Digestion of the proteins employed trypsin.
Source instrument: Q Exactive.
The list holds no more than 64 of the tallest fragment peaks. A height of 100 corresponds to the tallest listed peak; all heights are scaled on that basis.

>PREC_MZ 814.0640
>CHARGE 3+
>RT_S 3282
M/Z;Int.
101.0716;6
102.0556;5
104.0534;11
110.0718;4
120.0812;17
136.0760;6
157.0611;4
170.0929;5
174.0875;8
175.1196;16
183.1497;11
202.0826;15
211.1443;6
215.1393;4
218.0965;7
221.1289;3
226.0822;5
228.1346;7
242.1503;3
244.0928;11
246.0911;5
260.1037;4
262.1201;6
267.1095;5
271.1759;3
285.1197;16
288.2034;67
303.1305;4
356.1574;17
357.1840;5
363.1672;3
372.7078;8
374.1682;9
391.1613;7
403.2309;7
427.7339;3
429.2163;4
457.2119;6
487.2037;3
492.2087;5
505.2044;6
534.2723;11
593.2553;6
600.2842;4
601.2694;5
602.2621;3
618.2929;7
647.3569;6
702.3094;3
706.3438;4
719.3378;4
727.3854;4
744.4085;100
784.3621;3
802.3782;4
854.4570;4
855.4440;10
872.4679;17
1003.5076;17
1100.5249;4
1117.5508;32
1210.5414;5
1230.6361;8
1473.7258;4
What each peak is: 744.41 -> y6, 288.20 -> y2, 1117.55 -> y9, 872.47 -> y7, 120.08 -> immonium F, 1003.51 -> y8, 356.16 -> b4-H2O, 285.12 -> b3-H2O, 175.12 -> y1, 202.08 -> b2, 534.27 -> y4, 244.09 -> internal NE, 104.05 -> immonium M, 183.15 -> internal PI-CO, 855.44 -> y7-NH3, 374.17 -> b4, 1230.64 -> y10, 174.09 -> a2, 372.71 -> y6(2+), 403.23 -> y3, 391.16 -> internal FNE, 228.13 -> internal IN, 618.29 -> b6, 218.10 -> internal NM-CO, 211.14 -> internal PI, 457.21 -> internal PIMD, 647.36 -> y5, 505.20 -> b5, 262.12 -> internal FN, 101.07 -> immonium Q, 246.09 -> internal NM, 1210.54 -> b11, 492.21 -> internal TFNE, 601.27 -> b6-NH3, 102.06 -> immonium E, 226.08 -> internal NE-H2O, 719.34 -> b7, 215.14 -> internal LT, 727.39 -> y6-NH3, 854.46 -> y7-H2O, 802.38 -> b8-H2O, 1100.52 -> y9-NH3, 303.13 -> b3, 1473.73 -> y12, 600.28 -> b6-H2O, 363.17 -> internal TFN, 702.31 -> b7-NH3, 427.73 -> y7-H2O(2+), 271.18 -> y2-NH3
Match: NSTAMLTTFNEINMQPIMDLR [high]
Mods: none; Chemical formula: C103H170N28O34S3; Theoretical neutral mass: 2439.1596 Da; Error: +4.3 ppm; Matched intensity: 90%; Bonds covered: 17 of 20; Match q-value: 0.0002; Observed mass: 2439.170 Da; Residues the ladder does not order: N1-S2, T8-F9, N10-E11